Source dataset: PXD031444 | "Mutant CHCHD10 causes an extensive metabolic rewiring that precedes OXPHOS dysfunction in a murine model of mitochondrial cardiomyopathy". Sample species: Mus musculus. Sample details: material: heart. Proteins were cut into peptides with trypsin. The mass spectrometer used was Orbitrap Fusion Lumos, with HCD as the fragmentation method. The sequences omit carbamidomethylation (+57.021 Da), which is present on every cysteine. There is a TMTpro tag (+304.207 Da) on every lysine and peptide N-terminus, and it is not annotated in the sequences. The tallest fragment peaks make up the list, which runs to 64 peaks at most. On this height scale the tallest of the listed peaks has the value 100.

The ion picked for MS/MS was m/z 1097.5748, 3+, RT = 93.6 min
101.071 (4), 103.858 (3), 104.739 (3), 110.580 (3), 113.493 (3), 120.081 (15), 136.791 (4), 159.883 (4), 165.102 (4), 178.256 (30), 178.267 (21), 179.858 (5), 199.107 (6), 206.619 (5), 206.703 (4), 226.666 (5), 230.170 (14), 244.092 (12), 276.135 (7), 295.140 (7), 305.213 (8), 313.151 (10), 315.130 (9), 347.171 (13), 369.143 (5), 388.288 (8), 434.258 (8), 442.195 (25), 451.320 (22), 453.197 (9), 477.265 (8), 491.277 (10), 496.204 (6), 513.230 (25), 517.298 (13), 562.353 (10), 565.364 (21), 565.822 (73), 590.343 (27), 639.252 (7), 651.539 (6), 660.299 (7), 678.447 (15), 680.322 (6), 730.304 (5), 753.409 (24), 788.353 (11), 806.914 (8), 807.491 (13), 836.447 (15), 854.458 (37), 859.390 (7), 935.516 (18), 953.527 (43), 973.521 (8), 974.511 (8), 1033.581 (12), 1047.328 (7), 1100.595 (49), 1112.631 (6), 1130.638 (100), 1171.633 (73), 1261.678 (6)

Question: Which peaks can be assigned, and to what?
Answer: 451.320 y1 +K, 565.364 y2 +N, 678.447 y3 +L, 807.491 y4 +E, 1033.581 y6 +PE, 517.298 y6^2, 1130.638 y7 +P, 565.822 y7^2, 1261.678 y8 +M, 434.258 b1 +E, 491.277 b2 +G, 590.343 b3 +V, 753.409 b4 +Y, 854.458 b5 +T, 953.527 b6 +V, 1100.595 b7 +F, 1171.633 b8 +A, 1112.631 y7-H2O, 836.447 b5-H2O, 935.516 b6-H2O, 562.353 a3, 199.107 internal PT, 244.092 internal NE, 276.135 internal FQ, 295.140 internal PTN-H2O, 313.151 internal PTN, 315.130 internal NEA, 347.171 internal AFQ, 442.195 internal PTNE, 453.197 internal PPEE, 513.230 internal PTNEA, 660.299 internal PTNEAF, 680.322 internal PPEELN, 101.071 Q immonium, 120.081 F immonium, 305.213 intact tag

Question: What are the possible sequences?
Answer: EGVYTVFAPTNEAFQAMPPEELNK
Certainty: 99%

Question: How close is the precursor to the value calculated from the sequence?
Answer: The m/z calculates to 1097.5681, so the error is +6.1 ppm.

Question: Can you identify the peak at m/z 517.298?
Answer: The ion y6^2 gives the peak at m/z 517.298; it corresponds to the last 6 residues (PEELNK), charge 2+.